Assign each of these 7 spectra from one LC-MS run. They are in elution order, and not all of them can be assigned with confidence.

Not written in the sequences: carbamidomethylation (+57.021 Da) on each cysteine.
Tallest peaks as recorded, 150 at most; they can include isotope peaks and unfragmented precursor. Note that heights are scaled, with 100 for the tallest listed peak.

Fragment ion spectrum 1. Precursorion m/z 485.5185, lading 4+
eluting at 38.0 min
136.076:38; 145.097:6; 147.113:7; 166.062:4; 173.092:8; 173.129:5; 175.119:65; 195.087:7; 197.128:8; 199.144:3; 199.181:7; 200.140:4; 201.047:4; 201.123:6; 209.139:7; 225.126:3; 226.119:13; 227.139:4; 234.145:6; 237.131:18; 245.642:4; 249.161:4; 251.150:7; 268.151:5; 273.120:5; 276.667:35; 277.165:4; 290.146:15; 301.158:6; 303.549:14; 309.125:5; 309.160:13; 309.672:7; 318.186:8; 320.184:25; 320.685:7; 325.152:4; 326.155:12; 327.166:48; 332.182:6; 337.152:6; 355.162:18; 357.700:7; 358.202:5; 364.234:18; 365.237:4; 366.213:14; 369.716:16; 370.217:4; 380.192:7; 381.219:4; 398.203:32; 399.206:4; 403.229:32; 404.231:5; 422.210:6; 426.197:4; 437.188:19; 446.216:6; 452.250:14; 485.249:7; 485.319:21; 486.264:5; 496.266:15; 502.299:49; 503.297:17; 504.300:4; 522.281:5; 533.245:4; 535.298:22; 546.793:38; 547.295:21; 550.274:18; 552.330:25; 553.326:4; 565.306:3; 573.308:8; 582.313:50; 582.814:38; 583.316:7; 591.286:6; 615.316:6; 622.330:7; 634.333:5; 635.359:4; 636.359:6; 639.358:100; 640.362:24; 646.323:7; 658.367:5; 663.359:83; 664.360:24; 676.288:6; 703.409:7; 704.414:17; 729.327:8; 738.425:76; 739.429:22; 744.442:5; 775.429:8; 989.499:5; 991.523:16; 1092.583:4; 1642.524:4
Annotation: 175.119 y1 | 290.146 y2 | 403.229 y3 | 502.299 y4 | 639.358 y5 | 320.184 y5++ | 738.425 y6 | 369.716 y6++ | 991.523 y9 | 496.266 y9++ | 1092.583 y10 | 546.793 y10++ | 582.313 y11++ | 364.234 b3 | 535.298 b5 | 268.151 b5++ | 663.359 b6 | 332.182 b6++ | 273.120 y2-NH3 | 622.330 y5-NH3 | 573.308 y11-H2O++ | 646.323 b6-NH3 | 199.181 a2 | 635.359 a6 | 145.097 internal AT-CO | 173.092 internal AT | 195.087 internal HG | 199.144 internal VV | 251.150 internal IH | 355.162 internal TN(-17.03)GV | 437.188 internal HGNQ | 320.685 y5++ iso1 | 365.237 b3 iso1 | 370.217 y6++ iso1 | 404.231 y3 iso1 | 547.295 y10++ iso1 | 582.814 y11++ iso1 | 583.316 y11++ iso2 | 640.362 y5 iso1 | 664.360 b6 iso1 | 739.429 y6 iso1
Candidates:
  IIHGNQIATN(-17.03)GVVHVIDR | 70%

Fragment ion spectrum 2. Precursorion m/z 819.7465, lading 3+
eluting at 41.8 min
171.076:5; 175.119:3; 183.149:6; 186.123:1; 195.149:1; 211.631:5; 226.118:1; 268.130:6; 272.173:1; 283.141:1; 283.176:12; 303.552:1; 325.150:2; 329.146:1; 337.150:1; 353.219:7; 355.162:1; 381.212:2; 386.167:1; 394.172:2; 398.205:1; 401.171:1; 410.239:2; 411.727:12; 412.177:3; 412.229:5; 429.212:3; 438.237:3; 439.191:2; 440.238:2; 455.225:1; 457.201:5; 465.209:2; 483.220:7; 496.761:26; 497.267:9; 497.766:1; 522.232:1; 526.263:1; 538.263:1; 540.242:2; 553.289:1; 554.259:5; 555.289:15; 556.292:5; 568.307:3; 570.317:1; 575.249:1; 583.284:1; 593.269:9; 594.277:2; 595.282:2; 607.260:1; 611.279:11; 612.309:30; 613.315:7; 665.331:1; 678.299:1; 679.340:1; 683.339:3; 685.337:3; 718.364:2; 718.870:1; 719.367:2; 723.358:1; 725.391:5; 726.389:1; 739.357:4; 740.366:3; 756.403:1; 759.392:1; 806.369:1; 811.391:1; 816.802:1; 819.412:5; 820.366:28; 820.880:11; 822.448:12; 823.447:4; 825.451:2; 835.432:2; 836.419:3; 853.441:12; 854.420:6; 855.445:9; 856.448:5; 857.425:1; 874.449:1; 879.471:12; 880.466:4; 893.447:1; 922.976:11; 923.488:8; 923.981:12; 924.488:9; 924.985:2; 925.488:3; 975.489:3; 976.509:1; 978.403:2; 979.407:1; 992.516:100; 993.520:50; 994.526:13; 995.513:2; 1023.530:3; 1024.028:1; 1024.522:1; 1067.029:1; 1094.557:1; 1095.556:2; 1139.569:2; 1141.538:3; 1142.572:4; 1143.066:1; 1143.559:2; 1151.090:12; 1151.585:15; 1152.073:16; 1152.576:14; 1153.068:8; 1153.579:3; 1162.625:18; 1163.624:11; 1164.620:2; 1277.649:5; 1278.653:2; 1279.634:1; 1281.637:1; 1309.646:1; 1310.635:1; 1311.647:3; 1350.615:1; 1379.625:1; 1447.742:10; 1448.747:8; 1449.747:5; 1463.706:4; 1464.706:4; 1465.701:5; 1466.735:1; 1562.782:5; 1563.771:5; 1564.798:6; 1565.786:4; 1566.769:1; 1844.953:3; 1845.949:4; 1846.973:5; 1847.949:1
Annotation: no assignments
Candidates: unknown

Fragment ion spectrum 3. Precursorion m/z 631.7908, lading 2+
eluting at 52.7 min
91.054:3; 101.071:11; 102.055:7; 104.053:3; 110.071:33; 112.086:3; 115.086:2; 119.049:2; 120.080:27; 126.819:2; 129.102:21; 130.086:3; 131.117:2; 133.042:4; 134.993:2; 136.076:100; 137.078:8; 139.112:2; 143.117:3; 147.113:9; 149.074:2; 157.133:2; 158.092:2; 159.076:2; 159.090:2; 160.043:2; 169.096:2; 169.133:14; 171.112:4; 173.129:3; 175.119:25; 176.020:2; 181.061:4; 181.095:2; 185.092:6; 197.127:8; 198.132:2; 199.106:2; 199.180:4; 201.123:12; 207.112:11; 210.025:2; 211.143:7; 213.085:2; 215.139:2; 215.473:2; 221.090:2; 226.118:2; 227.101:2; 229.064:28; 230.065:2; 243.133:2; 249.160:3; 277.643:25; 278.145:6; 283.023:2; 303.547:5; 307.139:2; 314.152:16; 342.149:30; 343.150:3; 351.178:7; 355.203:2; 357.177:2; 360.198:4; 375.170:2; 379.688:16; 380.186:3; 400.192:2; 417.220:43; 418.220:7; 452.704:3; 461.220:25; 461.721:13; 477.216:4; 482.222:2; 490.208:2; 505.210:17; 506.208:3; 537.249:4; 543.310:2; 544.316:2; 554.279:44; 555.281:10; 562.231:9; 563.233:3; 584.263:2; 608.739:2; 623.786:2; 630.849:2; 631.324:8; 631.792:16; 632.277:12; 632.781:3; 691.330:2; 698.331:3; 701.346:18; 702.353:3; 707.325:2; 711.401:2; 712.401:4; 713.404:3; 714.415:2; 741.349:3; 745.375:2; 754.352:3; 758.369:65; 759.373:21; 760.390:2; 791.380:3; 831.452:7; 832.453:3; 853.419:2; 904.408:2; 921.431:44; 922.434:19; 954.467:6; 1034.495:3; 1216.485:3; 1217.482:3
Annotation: 175.119 y1 | 360.198 y3 | 417.220 y4 | 554.279 y5 | 277.643 y5++ | 701.346 y6 | 351.178 y6++ | 758.369 y7 | 379.688 y7++ | 921.431 y8 | 461.220 y8++ | 229.064 b2 | 342.149 b3 | 505.210 b4 | 562.231 b5 | 158.092 y1-NH3 | 400.192 y4-NH3 | 537.249 y5-NH3 | 741.349 y7-NH3 | 904.408 y8-NH3 | 452.704 y8-NH3++ | 314.152 a3 | 477.216 a4 | 631.792 prec++ | 221.090 internal YG | 101.071 imm Q | 104.053 imm M | 110.071 imm H | 112.086 imm R-NH3 | 120.080 imm F | 136.076 imm Y | 137.078 imm Y iso1 | 230.065 b2 iso1 | 278.145 y5++ iso1 | 343.150 b3 iso1 | 380.186 y7++ iso1 | 418.220 y4 iso1 | 461.721 y8++ iso1 | 506.208 b4 iso1 | 555.281 y5 iso1 | 563.233 b5 iso1 | 702.353 y6 iso1 | 759.373 y7 iso1 | 922.434 y8 iso1
Candidates:
  MN(-17.03)LYGFHGGQR | 75%

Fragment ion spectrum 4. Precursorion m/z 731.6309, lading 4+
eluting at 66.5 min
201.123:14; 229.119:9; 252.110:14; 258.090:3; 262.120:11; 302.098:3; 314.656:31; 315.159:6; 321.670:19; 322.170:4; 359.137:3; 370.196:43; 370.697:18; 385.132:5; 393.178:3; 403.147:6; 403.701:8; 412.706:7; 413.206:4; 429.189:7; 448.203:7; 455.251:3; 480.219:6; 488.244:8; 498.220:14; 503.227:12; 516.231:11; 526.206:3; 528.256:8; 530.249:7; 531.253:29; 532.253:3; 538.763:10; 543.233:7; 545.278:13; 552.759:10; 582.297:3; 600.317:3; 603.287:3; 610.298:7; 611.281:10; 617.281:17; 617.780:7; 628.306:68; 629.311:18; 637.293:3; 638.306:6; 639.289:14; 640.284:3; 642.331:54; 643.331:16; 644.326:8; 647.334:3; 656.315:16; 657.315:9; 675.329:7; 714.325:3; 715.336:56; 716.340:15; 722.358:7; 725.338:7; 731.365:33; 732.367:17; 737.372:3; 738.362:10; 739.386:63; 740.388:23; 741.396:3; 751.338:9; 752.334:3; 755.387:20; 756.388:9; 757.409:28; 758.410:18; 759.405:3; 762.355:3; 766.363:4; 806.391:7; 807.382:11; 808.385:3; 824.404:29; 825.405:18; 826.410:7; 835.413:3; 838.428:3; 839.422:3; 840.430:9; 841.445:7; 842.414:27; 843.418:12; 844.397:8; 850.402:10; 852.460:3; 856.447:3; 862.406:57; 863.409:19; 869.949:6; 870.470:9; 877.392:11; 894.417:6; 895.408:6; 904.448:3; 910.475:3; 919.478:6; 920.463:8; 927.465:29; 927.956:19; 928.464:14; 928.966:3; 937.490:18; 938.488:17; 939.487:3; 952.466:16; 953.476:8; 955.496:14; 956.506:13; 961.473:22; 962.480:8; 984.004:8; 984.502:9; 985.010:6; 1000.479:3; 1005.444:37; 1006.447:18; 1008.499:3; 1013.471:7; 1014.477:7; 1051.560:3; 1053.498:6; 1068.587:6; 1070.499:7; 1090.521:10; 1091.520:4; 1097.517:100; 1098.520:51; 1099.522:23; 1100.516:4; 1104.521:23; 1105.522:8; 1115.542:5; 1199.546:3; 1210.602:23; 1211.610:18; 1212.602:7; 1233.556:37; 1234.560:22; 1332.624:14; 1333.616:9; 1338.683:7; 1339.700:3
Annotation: 545.278 y6 | 642.331 y7 | 321.670 y7++ | 739.386 y8 | 370.196 y8++ | 840.430 y9 | 1097.517 y11 | 1210.602 y12 | 1338.683 y13 | 841.445 y16++ | 869.949 y17++ | 927.465 y18++ | 984.004 y19++ | 429.189 b3 | 543.233 b4 | 656.315 b5 | 755.387 b6 | 842.414 b7 | 955.496 b8 | 1068.587 b9 | 856.447 b15++ | 528.256 y6-NH3 | 722.358 y8-NH3 | 526.206 b4-NH3 | 638.306 b5-H2O | 639.289 b5-NH3 | 737.372 b6-H2O | 738.362 b6-NH3 | 824.404 b7-H2O | 412.706 b7-H2O++ | 937.490 b8-H2O | 1051.560 b9-NH3 | 201.123 internal SI | 229.119 internal IN(+0.98) | 252.110 internal HN | 258.090 internal PC | 302.098 internal N(+0.98)GE | 359.137 internal PCT | 403.147 internal N(+0.98)GET | 322.170 y7++ iso1 | 370.697 y8++ iso1 | 413.206 b7-H2O++ iso1 | 643.331 y7 iso1 | 657.315 b5 iso1 | 740.388 y8 iso1 | 741.396 y8 iso2 | 756.388 b6 iso1 | 825.405 b7-H2O iso1 | 826.410 b7-H2O iso2 | 843.418 b7 iso1 | 938.488 b8-H2O iso1 | 939.487 b8-H2O iso2 | 956.506 b8 iso1 | 984.502 y19++ iso1 | 985.010 y19++ iso2 | 1098.520 y11 iso1 | 1099.522 y11 iso2 | 1100.516 y11 iso3 | 1211.610 y12 iso1
Candidates:
  QYHNLVSIIN(+0.98)GETLKLPCTPPGAGQGR with an M+2 precursor | 90%

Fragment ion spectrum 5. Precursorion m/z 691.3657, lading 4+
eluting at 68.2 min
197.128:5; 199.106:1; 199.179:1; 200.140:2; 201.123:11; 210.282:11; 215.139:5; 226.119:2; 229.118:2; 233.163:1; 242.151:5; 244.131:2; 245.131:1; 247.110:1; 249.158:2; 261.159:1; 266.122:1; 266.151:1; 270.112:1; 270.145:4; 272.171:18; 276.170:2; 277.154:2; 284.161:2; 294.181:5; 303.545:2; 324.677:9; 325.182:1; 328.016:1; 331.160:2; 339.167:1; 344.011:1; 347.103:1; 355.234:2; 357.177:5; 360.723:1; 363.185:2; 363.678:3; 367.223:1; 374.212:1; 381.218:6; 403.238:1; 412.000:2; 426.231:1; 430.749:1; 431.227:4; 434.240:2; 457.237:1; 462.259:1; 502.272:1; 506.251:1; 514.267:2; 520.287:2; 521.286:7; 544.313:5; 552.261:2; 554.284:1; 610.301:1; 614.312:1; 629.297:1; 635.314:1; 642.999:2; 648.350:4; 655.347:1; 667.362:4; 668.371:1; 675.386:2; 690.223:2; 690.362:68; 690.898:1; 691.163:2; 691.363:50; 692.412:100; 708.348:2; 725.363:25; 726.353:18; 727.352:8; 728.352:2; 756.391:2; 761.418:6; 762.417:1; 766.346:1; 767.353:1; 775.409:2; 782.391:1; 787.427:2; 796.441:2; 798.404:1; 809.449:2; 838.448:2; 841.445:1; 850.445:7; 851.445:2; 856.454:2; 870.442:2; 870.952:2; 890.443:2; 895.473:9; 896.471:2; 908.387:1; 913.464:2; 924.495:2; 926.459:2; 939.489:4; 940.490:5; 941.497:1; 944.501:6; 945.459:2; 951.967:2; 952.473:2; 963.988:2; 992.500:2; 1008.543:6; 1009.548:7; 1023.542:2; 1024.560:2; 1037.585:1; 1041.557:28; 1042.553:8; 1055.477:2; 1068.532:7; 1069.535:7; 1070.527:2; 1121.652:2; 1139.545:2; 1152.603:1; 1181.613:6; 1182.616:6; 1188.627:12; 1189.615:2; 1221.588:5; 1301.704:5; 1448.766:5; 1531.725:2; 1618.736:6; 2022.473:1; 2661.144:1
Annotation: 294.181 y2 | 457.237 y3 | 514.267 y4 | 725.363 y6 | 363.185 y6++ | 838.448 y7 | 939.489 y8 | 1068.532 y9 | 1181.613 y10 | 756.391 y13++ | 870.442 y15++ | 951.967 y16++ | 197.128 b2 | 374.212 b7++ | 430.749 b8++ | 1023.542 b9 | 276.170 y2-H2O | 277.154 y2-NH3 | 708.348 y6-NH3 | 1188.627 y20-H2O++ | 691.363 prec++++ | 270.145 internal PTA | 331.160 internal SN(+0.98)K | 426.231 internal TIPN | 520.287 internal PTAIH | 648.350 internal PTAIHQ | 940.490 y8 iso1 | 941.497 y8 iso2 | 952.473 y16++ iso1 | 1069.535 y9 iso1 | 1182.616 y10 iso1
Candidates:
  VPTAIHQLYLDSN(+0.98)KIETIPNGYFK | 95%

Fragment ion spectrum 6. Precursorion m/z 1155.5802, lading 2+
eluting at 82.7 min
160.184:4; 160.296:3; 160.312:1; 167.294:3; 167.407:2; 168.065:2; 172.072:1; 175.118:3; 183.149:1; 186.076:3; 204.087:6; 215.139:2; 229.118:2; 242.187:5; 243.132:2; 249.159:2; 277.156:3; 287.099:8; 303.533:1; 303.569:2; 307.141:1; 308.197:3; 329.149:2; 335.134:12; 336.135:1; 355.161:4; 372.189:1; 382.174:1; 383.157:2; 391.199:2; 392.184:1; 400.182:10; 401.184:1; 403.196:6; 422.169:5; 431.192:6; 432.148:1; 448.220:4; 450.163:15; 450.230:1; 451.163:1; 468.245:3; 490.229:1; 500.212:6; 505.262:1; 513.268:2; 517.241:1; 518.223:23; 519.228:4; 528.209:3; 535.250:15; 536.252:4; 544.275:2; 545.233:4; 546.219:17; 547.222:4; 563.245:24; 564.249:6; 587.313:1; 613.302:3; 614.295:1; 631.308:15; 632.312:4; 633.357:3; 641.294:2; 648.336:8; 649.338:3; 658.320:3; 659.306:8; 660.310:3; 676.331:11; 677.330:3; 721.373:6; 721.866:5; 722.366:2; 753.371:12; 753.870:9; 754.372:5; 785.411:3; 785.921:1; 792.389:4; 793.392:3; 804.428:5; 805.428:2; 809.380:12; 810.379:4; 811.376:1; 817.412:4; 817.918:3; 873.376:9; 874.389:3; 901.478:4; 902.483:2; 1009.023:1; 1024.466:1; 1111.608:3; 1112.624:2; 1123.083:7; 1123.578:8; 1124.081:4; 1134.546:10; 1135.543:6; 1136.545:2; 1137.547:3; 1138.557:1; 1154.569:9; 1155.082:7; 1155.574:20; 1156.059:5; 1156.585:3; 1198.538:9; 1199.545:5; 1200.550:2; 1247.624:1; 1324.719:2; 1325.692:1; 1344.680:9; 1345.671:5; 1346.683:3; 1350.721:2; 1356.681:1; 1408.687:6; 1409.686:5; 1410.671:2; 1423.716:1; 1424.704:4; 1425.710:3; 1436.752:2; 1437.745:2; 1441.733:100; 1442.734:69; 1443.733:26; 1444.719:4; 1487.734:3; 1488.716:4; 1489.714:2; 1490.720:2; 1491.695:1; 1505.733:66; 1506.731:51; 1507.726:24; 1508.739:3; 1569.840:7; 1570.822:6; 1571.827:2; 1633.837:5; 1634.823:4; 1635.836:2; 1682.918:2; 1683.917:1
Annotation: 175.118 y1 | 873.376 y6 | 1198.538 y9 | 1408.687 y11 | 1505.733 y12 | 753.371 y12++ | 1633.837 y13 | 817.412 y13++ | 229.118 b2 | 400.182 b4 | 563.245 b5 | 676.331 b6 | 804.428 b7 | 901.478 b8 | 1111.608 b10 | 809.380 y6-CH4SO | 1134.546 y9-CH4SO | 1247.624 y10-CH4SO | 1344.680 y11-CH4SO | 1441.733 y12-CH4SO | 1487.734 y12-H2O | 1488.716 y12-NH3 | 721.373 y12-CH4SO++ | 785.411 y13-CH4SO++ | 1682.918 y14-CH4SO | 382.174 b4-H2O | 383.157 b4-NH3 | 545.233 b5-H2O | 546.219 b5-NH3 | 658.320 b6-H2O | 659.306 b6-NH3 | 372.189 a4 | 535.250 a5 | 648.336 a6 | 1123.083 prec-CH4SO++ | 1155.082 prec++ | 287.099 internal DGN | 308.197 internal PPI | 335.134 internal GNY | 391.199 internal NYL | 448.220 internal GNYL | 450.163 internal DGNY | 633.357 internal PPIPLD | 336.135 internal GNY iso1 | 401.184 b4 iso1 | 451.163 internal DGNY iso1 | 536.252 a5 iso1 | 547.222 b5-NH3 iso1 | 564.249 b5 iso1 | 649.338 a6 iso1 | 660.310 b6-NH3 iso1 | 677.330 b6 iso1 | 753.870 y12++ iso1 | 754.372 y12++ iso2 | 805.428 b7 iso1 | 810.379 y6-CH4SO iso1 | 811.376 y6-CH4SO iso2 | 817.918 y13++ iso1 | 902.483 b8 iso1 | 1123.578 prec-CH4SO++ iso1 | 1124.081 prec-CH4SO++ iso2 | 1135.543 y9-CH4SO iso1 | 1136.545 y9-CH4SO iso2 | 1137.547 y9-CH4SO iso3 | 1155.574 prec++ iso1 | 1199.545 y9 iso1 | 1200.550 y9 iso2 | 1409.686 y11 iso1 | 1442.734 y12-CH4SO iso1 | 1443.733 y12-CH4SO iso2 | 1489.714 y12-NH3 iso1 | 1490.720 y12-NH3 iso2 | 1506.731 y12 iso1 | 1507.726 y12 iso2 | 1508.739 y12 iso3 | 1683.917 y14-CH4SO iso1
Candidates:
  LDGNYLKPPIPLDLMM(+15.99)CFR with an M+1 precursor | 55%
  LDGNYLKPPIPLDLM(+15.99)MCFR with an M+1 precursor | 45%
The peaks do not settle the modification site.

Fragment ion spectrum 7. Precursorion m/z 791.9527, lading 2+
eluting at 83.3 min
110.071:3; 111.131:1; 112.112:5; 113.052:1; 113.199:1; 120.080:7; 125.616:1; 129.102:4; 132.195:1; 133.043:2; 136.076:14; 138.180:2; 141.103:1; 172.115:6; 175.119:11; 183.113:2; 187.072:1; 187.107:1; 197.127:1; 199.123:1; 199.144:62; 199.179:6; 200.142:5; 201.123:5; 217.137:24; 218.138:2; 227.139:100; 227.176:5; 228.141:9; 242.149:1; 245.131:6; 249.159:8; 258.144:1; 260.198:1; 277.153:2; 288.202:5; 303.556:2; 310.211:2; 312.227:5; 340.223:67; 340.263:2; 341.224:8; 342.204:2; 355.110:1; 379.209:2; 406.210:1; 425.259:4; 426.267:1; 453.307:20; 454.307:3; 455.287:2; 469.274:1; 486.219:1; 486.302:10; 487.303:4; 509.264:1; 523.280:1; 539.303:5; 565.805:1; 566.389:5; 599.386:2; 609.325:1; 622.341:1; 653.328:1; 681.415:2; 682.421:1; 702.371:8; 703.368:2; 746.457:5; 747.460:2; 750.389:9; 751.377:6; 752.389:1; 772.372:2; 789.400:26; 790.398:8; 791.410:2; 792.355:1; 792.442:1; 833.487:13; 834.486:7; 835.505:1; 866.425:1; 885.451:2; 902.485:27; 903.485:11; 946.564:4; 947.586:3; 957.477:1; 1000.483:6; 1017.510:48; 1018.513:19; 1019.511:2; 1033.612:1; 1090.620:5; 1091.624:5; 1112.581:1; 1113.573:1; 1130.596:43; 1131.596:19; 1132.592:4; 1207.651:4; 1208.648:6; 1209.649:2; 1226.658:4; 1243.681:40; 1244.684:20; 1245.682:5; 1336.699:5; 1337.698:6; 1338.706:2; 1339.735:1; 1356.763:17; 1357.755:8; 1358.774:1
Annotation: 175.119 y1 | 288.202 y2 | 425.259 y3 | 539.303 y4 | 702.371 y5 | 789.400 y6 | 902.485 y7 | 1017.510 y8 | 509.264 y8++ | 1130.596 y9 | 565.805 y9++ | 1243.681 y10 | 622.341 y10++ | 1356.763 y11 | 227.139 b2 | 340.223 b3 | 453.307 b4 | 566.389 b5 | 681.415 b6 | 772.372 y6-NH3 | 885.451 y7-NH3 | 1000.483 y8-NH3 | 1112.581 y9-H2O | 1113.573 y9-NH3 | 1226.658 y10-NH3 | 1339.735 y11-NH3 | 199.144 a2 | 312.227 a3 | 183.113 internal LS-H2O | 199.179 internal LI-CO | 201.123 internal LS | 227.176 internal LI | 342.204 internal LLD | 455.287 internal ILLD | 110.071 imm H | 136.076 imm Y | 228.141 b2 iso1 | 341.224 b3 iso1 | 454.307 b4 iso1 | 682.421 b6 iso1 | 703.368 y5 iso1 | 790.398 y6 iso1 | 903.485 y7 iso1 | 1018.513 y8 iso1 | 1019.511 y8 iso2 | 1131.596 y9 iso1 | 1132.592 y9 iso2 | 1244.684 y10 iso1 | 1245.682 y10 iso2 | 1357.755 y11 iso1
Candidates:
  (+26.02)-SLILLDLSYNHLR | 80%

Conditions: The sample comes from Homo sapiens. Human aortic valve leaflets from heart transplant donors (controls) and from patients with calcific aortic valve disease, the latter split into noncalcified and calcified regions, were profiled by extracellular matrix proteomics to study hyalectan remodelling. This dataset holds the guanidine hydrochloride (core matrisome) extracts. The sample: material: aortic valve leaflet; extract: 4 M guanidine hydrochloride extract (core matrisome), deglycosylated. Proteins were digested with trypsin. The fragmentation method was HCD, and the measurements were made on Q Exactive HF.